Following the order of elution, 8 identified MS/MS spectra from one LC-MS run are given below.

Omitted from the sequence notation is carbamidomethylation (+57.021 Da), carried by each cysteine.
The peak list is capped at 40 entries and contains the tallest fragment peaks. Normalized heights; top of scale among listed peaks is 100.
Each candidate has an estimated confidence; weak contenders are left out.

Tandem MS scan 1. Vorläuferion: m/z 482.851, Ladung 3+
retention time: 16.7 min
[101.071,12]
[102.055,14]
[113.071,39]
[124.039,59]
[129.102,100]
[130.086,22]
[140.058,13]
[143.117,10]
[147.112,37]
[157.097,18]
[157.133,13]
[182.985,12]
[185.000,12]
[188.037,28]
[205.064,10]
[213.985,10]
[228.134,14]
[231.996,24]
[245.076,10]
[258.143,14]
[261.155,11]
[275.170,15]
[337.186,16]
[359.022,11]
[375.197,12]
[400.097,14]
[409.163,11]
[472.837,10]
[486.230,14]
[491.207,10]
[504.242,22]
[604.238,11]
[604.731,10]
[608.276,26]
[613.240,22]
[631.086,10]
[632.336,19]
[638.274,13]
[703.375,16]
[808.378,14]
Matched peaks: 129.102 y1-H2O; 147.112 y1; 130.086 y1-NH3; 504.242 y4; 632.336 y5; 703.375 y6; 102.055 imm. E; 486.230 y4-H2O; 375.197 y3; 261.155 y2; 359.022 a3; 205.064 b2; 631.086 b5
Proposed peptides:
* GM(+15.99)EDELAKENNK with an iron(III) ion in place of three protons (+52.911 Da) (unlocalised): 90%
Species: Marchantia polymorpha

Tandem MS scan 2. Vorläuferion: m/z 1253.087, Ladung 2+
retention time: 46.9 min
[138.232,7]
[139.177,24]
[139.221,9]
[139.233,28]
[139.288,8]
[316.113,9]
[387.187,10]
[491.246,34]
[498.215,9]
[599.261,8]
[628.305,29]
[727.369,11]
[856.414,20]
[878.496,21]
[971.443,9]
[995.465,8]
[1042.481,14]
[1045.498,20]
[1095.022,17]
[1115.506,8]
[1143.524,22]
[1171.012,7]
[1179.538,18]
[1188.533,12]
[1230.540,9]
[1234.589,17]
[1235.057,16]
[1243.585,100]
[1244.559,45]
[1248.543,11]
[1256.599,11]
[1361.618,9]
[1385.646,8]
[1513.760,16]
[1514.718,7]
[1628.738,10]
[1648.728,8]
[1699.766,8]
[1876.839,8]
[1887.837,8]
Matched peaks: 1243.585 prec-H2O^2; 491.246 y4; 628.305 y5; 1143.524 y10; 856.414 y7; 1045.498 y19^2; 1179.538 b22^2; 1095.022 y20^2; 1513.760 y13; 1042.481 y9; 1248.543 b12; 1256.599 y11; 727.369 y6; 387.187 y3-NH3; 316.113 b3; 1230.540 b12-H2O; 971.443 y8; 498.215 b5-H2O; 1361.618 b13; 1385.646 y12; 599.261 b6-H2O; 1876.839 b18; 1648.728 b16; 1171.012 b22-NH3^2
Proposed peptides:
* EADVTTSTADKELTADEVHSQEK picked at isotope +1: 99%
Explained intensity: 64%
Species: Marchantia polymorpha

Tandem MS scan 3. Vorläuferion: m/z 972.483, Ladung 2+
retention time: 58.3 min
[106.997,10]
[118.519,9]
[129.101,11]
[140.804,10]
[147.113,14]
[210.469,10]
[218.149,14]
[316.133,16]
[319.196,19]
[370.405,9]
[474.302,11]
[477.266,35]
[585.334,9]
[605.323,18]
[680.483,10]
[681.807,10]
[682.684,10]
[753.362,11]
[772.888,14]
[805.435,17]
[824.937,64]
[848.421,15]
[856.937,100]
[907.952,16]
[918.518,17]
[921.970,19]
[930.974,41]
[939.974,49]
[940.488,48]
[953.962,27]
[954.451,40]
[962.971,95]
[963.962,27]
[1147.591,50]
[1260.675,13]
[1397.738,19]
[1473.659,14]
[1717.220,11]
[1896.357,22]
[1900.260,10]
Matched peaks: 856.937 y16^2; 962.971 prec-H2O^2; 824.937 y16-CH4SO^2; 1147.591 y11; 939.974 prec-CH4SO^2; 477.266 y5; 319.196 y3; 1397.738 y13; 605.323 y6; 918.518 y9; 805.435 y8; 316.133 int(PAM(+15.99)); 848.421 y16-NH3^2; 147.113 y1; 772.888 y14^2; 218.149 y2; 1260.675 y12; 129.101 y1-H2O; 753.362 b14-H2O^2
Proposed peptides:
* ETPAM(+15.99)HINDLSLQGTTAK picked at isotope +1: 99%
Explained intensity: 61%
Species: Marchantia polymorpha

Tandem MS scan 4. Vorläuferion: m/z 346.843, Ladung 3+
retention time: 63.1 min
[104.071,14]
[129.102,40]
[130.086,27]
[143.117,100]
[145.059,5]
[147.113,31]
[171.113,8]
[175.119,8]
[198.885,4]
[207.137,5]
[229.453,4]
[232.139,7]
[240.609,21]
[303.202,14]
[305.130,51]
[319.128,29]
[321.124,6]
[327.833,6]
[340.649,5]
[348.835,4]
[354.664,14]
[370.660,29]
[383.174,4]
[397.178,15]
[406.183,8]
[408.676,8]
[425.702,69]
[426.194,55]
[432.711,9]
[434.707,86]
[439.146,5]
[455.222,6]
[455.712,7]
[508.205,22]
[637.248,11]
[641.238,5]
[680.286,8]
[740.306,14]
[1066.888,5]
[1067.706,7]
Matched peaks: 143.117 a2; 434.707 y8^2; 425.702 y8-H2O^2; 426.194 y8-NH3^2; 129.102 y1-H2O; 147.113 y1; 130.086 y1-NH3; 508.205 b5; 303.202 y3; 637.248 b6; 171.113 b2; 680.286 y6-H2O; 327.833 y9^3; 340.649 y6-H2O^2
Proposed peptides:
* GLGLEEVGVK and a calcium ion in place of two protons (+37.947 Da), position not fixed by the fragments: 90%
Species: Marchantia polymorpha

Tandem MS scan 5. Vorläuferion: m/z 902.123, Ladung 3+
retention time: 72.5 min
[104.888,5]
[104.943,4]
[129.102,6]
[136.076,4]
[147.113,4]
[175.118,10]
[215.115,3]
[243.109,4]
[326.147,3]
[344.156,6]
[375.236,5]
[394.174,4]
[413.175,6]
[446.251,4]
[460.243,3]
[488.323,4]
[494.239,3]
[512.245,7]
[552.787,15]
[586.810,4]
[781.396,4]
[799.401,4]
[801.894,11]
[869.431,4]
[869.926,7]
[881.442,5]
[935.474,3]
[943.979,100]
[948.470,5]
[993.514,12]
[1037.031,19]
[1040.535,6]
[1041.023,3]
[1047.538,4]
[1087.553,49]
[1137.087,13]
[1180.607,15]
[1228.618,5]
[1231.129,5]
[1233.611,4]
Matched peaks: 943.979 y19^2; 1087.553 y22^2; 1037.031 y21^2; 1180.607 y24^2; 1137.087 y23^2; 993.514 y20^2; 175.118 y1; 512.245 b7-H2O; 344.156 b5; 413.175 b6-H2O; 1231.129 y25^2; 799.401 b10-H2O; 586.810 y11^2; 446.251 y3; 243.109 b4; 935.474 y19-NH3^2; 326.147 b5-H2O; 215.115 y3-NH3^2
Proposed peptides:
* GGGATSVTSVPSSASSVVPSASVAVDRDR picked at isotope +1: 90%
Explained intensity: 70%
Species: Marchantia polymorpha

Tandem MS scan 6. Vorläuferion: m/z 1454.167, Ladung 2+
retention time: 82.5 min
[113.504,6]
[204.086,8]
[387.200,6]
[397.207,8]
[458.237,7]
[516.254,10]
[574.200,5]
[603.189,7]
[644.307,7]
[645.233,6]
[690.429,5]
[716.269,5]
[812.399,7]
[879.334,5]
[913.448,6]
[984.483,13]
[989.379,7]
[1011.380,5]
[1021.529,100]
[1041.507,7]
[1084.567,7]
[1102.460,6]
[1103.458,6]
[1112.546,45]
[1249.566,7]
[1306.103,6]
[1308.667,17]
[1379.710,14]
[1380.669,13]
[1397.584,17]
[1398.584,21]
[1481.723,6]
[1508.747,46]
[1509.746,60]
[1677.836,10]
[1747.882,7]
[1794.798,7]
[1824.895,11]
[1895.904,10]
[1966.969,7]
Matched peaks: 1509.746 b15 M+1; 1508.747 b15; 1112.546 b11; 1398.584 y13 M+1; 1308.667 b13; 1397.584 y13; 1379.710 b14; 984.483 b9; 516.254 b4; 397.207 int(PVAE); 458.237 int(PAFAA); 1041.507 b10; 812.399 b7; 913.448 b8; 387.200 int(PAFA); 1011.380 y9
Proposed peptides:
* FPDRPAQTAGAPVAEPAFAAADDDDLYN picked at isotope +2: 90%
Explained intensity: 52%
Species: Marchantia polymorpha

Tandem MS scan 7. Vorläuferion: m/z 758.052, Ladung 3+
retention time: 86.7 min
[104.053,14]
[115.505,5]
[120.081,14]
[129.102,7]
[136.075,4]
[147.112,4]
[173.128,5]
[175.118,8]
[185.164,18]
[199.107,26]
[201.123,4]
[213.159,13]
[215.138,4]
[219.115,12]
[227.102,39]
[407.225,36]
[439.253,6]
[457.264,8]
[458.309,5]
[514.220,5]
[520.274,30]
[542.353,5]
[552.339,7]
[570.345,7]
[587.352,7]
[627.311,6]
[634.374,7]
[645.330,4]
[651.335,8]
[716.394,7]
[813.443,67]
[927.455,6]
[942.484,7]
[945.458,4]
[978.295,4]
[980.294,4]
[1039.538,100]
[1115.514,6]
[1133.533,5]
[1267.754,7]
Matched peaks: 1039.538 y9; 813.443 y7; 227.102 int(PE); 407.225 y7^2; 520.274 y9^2; 199.107 int(PE-CO); 185.164 a2; 104.053 imm. M; 213.159 b2; 175.118 y1; 587.352 y5; 942.484 y8; 716.394 y6; 1115.514 b12-H2O; 927.455 b10-H2O; 627.311 b6-H2O; 1133.533 b12; 458.309 y4; 645.330 b6; 945.458 b10
Proposed peptides:
* LVSVDMVGGSMGVPEPEEAVIR picked at isotope +1: 99%
Explained intensity: 76%

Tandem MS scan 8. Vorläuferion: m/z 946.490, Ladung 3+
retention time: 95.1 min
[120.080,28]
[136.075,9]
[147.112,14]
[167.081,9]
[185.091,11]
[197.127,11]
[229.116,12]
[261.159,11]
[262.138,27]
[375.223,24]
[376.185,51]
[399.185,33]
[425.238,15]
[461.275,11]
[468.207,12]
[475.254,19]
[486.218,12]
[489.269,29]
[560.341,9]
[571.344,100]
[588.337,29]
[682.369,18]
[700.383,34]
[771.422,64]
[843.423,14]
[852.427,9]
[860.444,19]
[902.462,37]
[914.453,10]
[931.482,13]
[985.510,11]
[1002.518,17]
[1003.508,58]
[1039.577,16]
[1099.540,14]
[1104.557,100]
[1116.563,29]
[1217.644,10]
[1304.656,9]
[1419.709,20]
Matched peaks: 1104.557 y10; 571.344 y5; 771.422 y7; 1003.508 y9; 376.185 b3; 902.462 y8; 700.383 y6; 588.337 b5; 1116.563 b11; 489.269 b4; 120.080 imm. F; 262.138 y2; 375.223 y3; 1419.709 y13; 475.254 int(DFLV); 860.444 b8; 682.369 y6-H2O; 1002.518 b10; 425.238 int(PVLD); 1099.540 b11-NH3; 147.112 y1; 843.423 b8-NH3; 931.482 b9; 229.116 b2; 261.159 int(FL); 461.275 a4; 197.127 int(PV); 914.453 b9-NH3; 1217.644 y11; 1304.656 y12; 560.341 a5
Proposed peptides:
* LDFLVSNAAANP(+15.99)SVDSITTMAEPVLDK picked at isotope +3: 90%
Explained intensity: 87%

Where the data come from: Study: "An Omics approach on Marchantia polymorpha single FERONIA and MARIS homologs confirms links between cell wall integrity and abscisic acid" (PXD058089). Origin (species): Marchantia polymorpha. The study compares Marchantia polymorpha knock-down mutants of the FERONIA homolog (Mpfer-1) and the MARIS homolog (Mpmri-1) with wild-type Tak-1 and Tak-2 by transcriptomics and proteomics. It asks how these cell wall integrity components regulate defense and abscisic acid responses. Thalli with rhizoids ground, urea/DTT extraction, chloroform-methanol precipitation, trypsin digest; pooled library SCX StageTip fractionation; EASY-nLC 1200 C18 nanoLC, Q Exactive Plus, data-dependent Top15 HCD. The sample: run type: fraction series; material: thallus with rhizoids; pooled conditions: Tak-1, Tak-2, Mpfer-1, Mpmri-1; extract: strong cation exchange fractionation; fraction: SCX fraction 5. Protease used: trypsin. Fragment spectra were generated by HCD and measured on Q Exactive Plus.